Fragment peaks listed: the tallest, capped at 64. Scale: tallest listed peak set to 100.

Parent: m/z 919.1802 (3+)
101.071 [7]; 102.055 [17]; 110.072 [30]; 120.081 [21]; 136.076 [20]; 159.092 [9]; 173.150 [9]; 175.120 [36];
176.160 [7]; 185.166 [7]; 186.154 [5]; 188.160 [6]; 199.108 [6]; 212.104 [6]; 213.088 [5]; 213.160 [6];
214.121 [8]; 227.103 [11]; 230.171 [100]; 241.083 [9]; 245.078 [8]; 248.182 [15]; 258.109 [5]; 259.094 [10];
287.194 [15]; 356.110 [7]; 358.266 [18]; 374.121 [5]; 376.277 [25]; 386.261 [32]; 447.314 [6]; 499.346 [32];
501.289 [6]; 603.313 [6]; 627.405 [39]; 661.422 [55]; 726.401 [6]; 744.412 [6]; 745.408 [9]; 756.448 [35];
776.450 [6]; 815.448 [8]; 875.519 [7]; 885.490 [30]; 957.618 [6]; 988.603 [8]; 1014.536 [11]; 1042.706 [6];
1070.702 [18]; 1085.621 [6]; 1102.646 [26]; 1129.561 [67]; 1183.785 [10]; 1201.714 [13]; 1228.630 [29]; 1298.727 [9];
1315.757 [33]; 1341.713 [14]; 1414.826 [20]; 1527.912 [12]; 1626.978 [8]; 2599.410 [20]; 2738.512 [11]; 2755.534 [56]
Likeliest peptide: (tmt)-GVLQEEEDVLVNVNLVDK(tmt)ER
Posterior probability: 0.99
Calculated mass: 2754.5169 Da
Error: +0.7 ppm
Backbone bonds with an ion: 18 of 19
Fragment assignments: immonium Q at 101.07, immonium E at 102.06, y1 at 175.12, internal-VL-CO at 185.17, internal-VL at 213.16, internal-VN at 214.12, tag ion at 230.17, internal-EE-H2O at 241.08, internal-ED at 245.08, internal-QE at 258.11, internal-EE at 259.09, b1 at 287.19, internal-EED-H2O at 356.11, a2 at 358.27, internal-EED at 374.12, b2 at 386.26, b3 at 499.35, b4 at 627.41, y3 at 661.42, b5 at 756.45, y4 at 776.45, y5 at 875.52, b6 at 885.49, y6 at 988.60, b7 at 1014.54, y7-NH3 at 1085.62, y7 at 1102.65, b8 at 1129.56, y8 at 1201.71, b9 at 1228.63, y9-NH3 at 1298.73, y9 at 1315.76, b10 at 1341.71, y10 at 1414.83, y11 at 1527.91, y12 at 1626.98, parent at 2755.53

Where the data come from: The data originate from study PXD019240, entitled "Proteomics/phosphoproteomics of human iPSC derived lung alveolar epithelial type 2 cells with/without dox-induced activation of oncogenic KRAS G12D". Biological source: Homo sapiens. Sample details: strain: iPSC line with NKX2-1 GFP and SFTPC tdTomato reporters; material: iPSC-derived alveolar epithelial type 2 cells; genotype: doxycycline-inducible KRAS G12D in AAVS1; extract: whole proteome; tmt mix: doxycycline vs vehicle. The peptides come from proteins digested with trypsin. Spectrometer: Q Exactive HF-X. The software merged each recognised isotope cluster into one peak at charge 1.